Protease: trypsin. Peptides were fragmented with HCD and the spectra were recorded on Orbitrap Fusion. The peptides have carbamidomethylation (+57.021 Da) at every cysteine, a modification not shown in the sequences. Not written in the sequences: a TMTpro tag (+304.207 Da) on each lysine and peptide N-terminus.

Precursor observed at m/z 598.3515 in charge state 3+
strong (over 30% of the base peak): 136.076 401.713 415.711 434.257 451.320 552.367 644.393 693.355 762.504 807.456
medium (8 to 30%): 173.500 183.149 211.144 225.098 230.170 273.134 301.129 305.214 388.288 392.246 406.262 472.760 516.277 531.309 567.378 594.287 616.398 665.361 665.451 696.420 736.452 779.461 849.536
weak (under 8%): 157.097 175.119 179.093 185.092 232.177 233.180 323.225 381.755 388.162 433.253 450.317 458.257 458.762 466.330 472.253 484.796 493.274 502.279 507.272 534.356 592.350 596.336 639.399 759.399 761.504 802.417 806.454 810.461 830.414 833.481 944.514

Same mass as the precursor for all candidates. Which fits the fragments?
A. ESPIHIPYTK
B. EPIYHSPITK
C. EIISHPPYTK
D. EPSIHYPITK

It's B: EPIYHSPITK.

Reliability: 0.99
Fragment matches: 136.076 Y immonium, 157.097 int(SP-CO), 183.149 int(PI-CO), 185.092 int(SP), 211.144 int(PI), 225.098 int(HS), 273.134 int(YH-CO), 301.129 int(YH), 305.214 whole tag, 381.755 y4^2+, 388.162 int(YHS), 406.262 a1, 434.257 b1, 451.320 y1, 472.760 b5^2+, 484.796 y6-H2O^2+, 507.272 b6-H2O^2+, 516.277 b6^2+, 531.309 b2, 534.356 y2-H2O, 552.367 y2, 592.350 p-H2O^3+, 616.398 a3, 644.393 b3, 665.451 y3, 762.504 y4, 779.461 a4, 807.456 b4, 849.536 y5, 944.514 b5